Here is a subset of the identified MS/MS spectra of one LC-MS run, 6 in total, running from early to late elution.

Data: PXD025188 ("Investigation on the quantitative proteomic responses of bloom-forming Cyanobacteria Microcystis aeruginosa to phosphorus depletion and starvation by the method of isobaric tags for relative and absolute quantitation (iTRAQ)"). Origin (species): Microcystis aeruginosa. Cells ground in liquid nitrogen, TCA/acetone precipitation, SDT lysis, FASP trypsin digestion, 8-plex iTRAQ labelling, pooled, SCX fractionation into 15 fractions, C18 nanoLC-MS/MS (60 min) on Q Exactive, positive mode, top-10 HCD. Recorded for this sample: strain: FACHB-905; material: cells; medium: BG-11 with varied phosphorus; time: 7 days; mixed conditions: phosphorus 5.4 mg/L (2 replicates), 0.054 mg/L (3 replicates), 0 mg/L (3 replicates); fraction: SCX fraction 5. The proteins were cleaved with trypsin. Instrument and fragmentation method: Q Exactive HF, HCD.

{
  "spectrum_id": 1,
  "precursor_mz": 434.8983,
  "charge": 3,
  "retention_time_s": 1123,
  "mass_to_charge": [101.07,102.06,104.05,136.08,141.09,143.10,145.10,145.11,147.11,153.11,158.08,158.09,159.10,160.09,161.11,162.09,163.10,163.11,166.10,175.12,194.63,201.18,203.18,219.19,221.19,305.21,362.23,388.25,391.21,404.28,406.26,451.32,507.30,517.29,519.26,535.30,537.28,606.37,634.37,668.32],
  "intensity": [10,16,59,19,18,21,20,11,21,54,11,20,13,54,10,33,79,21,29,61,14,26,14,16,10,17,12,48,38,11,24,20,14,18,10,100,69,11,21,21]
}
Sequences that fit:
- (itraq8)-TEVMGASFR as its M+1 isotope, 99%
Cleavages seen: 5 of 8; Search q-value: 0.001; From protein: Transaldolase (tal, B0JSK1); Residues: 223-231; Organism: Microcystis aeruginosa
Assigned peaks: b(2) 535.30; y(5) 537.28; y(1) 175.12; imm(M) 104.05; y(3)-H2O 391.21; b(1) 406.26; b(3) 634.37; y(6) 668.32; y(1)-NH3 158.09; b(2)-H2O 517.29; imm(E) 102.06; a(2) 507.30; a(3) 606.37; y(5)-H2O 519.26

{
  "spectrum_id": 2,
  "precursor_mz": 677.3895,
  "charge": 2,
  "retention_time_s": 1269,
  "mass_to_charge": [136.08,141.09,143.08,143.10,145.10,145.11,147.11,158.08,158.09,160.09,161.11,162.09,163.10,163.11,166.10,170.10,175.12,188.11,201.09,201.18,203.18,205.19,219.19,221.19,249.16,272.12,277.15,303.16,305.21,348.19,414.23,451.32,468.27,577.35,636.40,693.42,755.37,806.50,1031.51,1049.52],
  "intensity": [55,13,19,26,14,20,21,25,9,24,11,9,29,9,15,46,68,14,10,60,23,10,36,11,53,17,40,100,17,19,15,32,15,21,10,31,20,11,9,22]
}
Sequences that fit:
- YLAAELGGQK(itraq8), 99%
Cleavages seen: 7 of 9; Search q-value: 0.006; From protein: Enoyl-[acyl-carrier-protein] reductase [NADH] (MAE_01820, B0JRF9); Residues: 174-183; Organism: Microcystis aeruginosa
Assigned peaks: imm(Y) 136.08; a(2) 249.16; b(2) 277.15; y(1) 451.32; y(4) 693.42; b(3) 348.19; int(AAE) 272.12; y(6)++ 468.27; y(5) 806.50; y(3) 636.40

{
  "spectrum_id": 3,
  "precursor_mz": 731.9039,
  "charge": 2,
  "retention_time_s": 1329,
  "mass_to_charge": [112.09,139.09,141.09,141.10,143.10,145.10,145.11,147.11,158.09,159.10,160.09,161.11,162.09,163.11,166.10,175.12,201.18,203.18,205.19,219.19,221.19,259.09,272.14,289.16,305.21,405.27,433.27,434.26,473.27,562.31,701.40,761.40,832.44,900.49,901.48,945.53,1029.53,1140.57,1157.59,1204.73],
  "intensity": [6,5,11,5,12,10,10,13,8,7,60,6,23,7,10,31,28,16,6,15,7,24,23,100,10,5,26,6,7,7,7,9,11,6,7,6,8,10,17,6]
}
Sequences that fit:
- (itraq8)-EQAQAILDNR as its M+1 isotope, 98%
Cleavages seen: 6 of 9; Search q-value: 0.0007; From protein: Aspartate-semialdehyde dehydrogenase (asd, B0JL92); Residues: 172-181; Organism: Microcystis aeruginosa
Assigned peaks: y(2) 289.16; y(1) 175.12; y(2)-NH3 272.14; b(5) 832.44; b(4) 761.40; y(1)-NH3 158.09; y(6) 701.40; b(2) 562.31; imm(R-NH3) 112.09; y(8) 900.49; b(6) 945.53

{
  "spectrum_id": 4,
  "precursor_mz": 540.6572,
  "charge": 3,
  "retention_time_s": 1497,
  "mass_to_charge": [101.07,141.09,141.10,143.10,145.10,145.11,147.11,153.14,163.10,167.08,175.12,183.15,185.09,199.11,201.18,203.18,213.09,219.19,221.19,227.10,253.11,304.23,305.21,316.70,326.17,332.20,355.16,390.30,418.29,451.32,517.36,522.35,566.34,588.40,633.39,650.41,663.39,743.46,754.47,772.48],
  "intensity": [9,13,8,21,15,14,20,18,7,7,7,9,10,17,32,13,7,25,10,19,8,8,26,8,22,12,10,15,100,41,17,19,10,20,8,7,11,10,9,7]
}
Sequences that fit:
- (itraq8)-IPIDPEQAK(itraq8) as its M+1 isotope, 99%
Cleavages seen: 5 of 8; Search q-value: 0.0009; From protein: Uncharacterized protein (MAE_17370, B0JW79); Residues: 324-332; Organism: Microcystis aeruginosa
Assigned peaks: b(1) 418.29; y(1) 451.32; whole tag 305.21; int(PID) 326.17; y(2) 522.35; a(1) 390.30; b(4) 743.46; int(PEQ) 355.16; imm(Q) 101.07; y(3)-NH3 633.39; y(3) 650.41

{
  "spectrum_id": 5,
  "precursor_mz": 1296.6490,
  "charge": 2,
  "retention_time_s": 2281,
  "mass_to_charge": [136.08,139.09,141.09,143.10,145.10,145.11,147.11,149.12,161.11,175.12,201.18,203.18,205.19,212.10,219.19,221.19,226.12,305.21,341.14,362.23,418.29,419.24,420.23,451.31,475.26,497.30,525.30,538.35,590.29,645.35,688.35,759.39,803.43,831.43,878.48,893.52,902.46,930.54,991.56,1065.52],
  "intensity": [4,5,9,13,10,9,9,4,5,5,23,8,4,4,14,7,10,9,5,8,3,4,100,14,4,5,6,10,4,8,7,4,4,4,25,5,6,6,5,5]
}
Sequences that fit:
- (itraq8)-DPQWAYAYWDIPNESK(itraq8) as its M+1 isotope, 99%
Cleavages seen: 9 of 15; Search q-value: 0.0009; From protein: Rho termination factor-like N-terminal domain-containing protein (MAE_06000, B0JPB1); Residues: 102-117; Organism: Microcystis aeruginosa
Assigned peaks: b(1) 420.23; y(5) 878.48; y(1) 451.31; int(PQ) 226.12; y(2) 538.35; whole tag 305.21; b(3) 645.35; b(5) 902.46; b(6) 1065.52; int(PNE) 341.14; y(6) 991.56; a(4) 803.43; b(4) 831.43; imm(Y) 136.08; int(PN) 212.10

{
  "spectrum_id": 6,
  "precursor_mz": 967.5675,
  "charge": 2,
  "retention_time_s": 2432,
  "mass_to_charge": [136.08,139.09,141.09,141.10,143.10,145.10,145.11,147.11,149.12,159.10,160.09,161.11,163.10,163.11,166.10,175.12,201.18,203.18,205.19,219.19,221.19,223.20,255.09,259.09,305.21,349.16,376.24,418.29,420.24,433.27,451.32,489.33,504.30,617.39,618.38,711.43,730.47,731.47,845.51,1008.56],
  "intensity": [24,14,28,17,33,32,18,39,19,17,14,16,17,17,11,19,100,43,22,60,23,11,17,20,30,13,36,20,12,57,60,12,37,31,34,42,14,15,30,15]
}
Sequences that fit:
- (itraq8)-QALLDYLTPYK(itraq8) as its M+1 isotope, 99%
Cleavages seen: 8 of 10; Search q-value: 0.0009; From protein: Histidine--tRNA ligase (hisS, B0JRF1); Residues: 178-188; Organism: Microcystis aeruginosa
Assigned peaks: y(1) 451.32; b(1) 433.27; y(3) 711.43; b(2) 504.30; b(3) 617.39; b(5) 845.51; whole tag 305.21; imm(Y) 136.08; b(6) 1008.56; b(4) 730.47